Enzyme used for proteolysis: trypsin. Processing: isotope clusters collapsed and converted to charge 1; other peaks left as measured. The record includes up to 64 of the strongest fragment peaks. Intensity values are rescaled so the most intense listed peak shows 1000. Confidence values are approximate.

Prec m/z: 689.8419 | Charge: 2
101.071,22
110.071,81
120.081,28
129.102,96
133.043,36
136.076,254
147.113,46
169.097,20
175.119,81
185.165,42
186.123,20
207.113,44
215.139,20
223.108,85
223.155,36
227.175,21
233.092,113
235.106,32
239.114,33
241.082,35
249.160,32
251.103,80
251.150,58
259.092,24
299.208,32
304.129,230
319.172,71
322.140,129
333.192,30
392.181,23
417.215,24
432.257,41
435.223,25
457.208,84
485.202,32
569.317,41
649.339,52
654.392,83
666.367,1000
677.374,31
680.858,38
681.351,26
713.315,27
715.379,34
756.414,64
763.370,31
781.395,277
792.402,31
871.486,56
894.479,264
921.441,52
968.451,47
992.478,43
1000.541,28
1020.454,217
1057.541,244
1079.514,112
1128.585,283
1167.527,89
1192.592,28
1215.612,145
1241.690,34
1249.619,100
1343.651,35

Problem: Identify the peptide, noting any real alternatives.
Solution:
1. YSAYLDPHLSGR - 0.99

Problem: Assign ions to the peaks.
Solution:
imm(H) 110.071
imm(Y) 136.076
y1 175.119
int AY-28 207.113
a2 223.108
int HL-28 223.155
b2-18 233.092
int AY 235.106
b2 251.103
int HL 251.150
b3-18 304.129
y3 319.172
b3 322.140
int YLD 392.181
y4 432.257
int SAYL 435.223
a4 457.208
b4 485.202
y5 569.317
y6-17 649.339
y6 666.367
b6 713.315
y7 781.395
y8 894.479
y9 1057.541
y10 1128.585
y11 1215.612

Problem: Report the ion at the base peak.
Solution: You are looking at y6 at m/z 666.367, which corresponds to the last 6 residues (PHLSGR), charge 1+.

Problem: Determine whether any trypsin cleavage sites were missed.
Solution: Zero.

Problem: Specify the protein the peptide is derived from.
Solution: Uncharacterized protein LOC104210286 isoform X1 (LOC104210286, A0A1U7V6U3, Nicotiana sylvestris), residues 458 to 469.